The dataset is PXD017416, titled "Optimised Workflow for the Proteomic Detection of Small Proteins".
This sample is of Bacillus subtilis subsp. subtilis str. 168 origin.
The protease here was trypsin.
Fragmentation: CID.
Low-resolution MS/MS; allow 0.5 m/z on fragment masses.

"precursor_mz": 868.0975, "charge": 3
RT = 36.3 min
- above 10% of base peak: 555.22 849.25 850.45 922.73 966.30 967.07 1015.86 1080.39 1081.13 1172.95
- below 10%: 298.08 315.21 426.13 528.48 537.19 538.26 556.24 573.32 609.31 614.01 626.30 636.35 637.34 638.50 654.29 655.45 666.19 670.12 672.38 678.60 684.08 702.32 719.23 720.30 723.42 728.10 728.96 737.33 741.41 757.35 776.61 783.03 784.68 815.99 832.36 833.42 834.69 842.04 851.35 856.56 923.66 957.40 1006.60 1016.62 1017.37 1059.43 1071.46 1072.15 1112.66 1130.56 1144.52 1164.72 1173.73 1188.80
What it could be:
1. EEGQEVSFEIVEGNRGPQASNVVK (secure, 99%)
Chemical formula: C110H176N32O41
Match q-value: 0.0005
Protein's organism: Bacillus subtilis
Termini: one end was not made by the enzyme
Order taken from the database: G3-Q4, G13-K24
Fragment matches:
mz,ion
298.08,b3-H2O
426.13,b4-H2O
555.22,b5-H2O
614.01,y12++
654.29,b6-H2O
655.45,b6-H2O isotope
678.60,y13++
728.10,y14++
741.41,b7-H2O
784.68,y15++
849.25,y16++
922.73,y17++
966.30,y18++
1015.86,y19++
1080.39,y20++
1172.95,y22++